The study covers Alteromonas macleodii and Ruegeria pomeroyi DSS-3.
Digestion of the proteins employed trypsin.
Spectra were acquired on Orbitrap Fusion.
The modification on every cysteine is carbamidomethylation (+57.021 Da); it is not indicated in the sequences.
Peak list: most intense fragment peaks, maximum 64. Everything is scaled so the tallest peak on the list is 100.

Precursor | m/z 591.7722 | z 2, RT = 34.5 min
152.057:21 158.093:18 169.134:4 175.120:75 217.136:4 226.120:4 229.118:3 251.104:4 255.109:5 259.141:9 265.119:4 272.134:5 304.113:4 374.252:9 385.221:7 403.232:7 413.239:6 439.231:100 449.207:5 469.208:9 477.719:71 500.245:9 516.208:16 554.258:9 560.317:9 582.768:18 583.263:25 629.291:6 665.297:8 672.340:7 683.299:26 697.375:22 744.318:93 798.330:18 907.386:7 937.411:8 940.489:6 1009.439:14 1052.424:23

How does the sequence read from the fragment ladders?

The precursor ion (m/z 591.7722, charge 2+) has a neutral mass of 1181.530 Da.

From the C-terminus, the y series, with water plus one proton (19.018) as its origin:
y1 175.120: +156.102 = R
y3 439.231: +264.111 = possibly T + Y
y4 554.258: +115.027 = D
y5 683.299: +129.041 = E
y6 798.330: +115.031 = D
Difference between MH+ and the last y ion: 384.21 = a stretch of undetermined residues

From the N-terminus, the b series, with one proton (1.007) as its origin:
b2 229.118: +228.111 = possibly D + L/I, or E + V, or M + P
b3 385.221: +156.103 = R
b4 500.245: +115.024 = D
b5 629.291: +129.046 = E
b6 744.318: +115.027 = D
b7 907.386: +163.068 = Y
Beyond the last b ion, up to the whole peptide (MH+, less water): 257.14 = possibly E + K, or R + T

Joining the ladders at b 907.386 and y 175.120: 101.04 = T

Result: <gap 228.111>RDEDYTR, incomplete where a mass is shown.

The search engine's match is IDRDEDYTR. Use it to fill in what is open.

- ID: calculated 228.111, observed 228.111
The peptide's calculated mass is 1181.531 Da.

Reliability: 99%
Fragment matches:
- y1-NH3, 158.093
- y1, 175.120
- b2, 229.118
- y2-NH3, 259.141
- internal-YT, 265.119
- b3, 385.221
- y3, 439.231
- y7-NH3++, 469.208
- y7++, 477.719
- b4, 500.245
- internal-DRDE, 516.208
- y4, 554.258
- prec-H2O++, 582.768
- prec-NH3++, 583.263
- b5, 629.291
- y5-H2O, 665.297
- y5, 683.299
- b6, 744.318
- y6, 798.330
- b7, 907.386
- y7-NH3, 937.411
- y8-NH3, 1052.424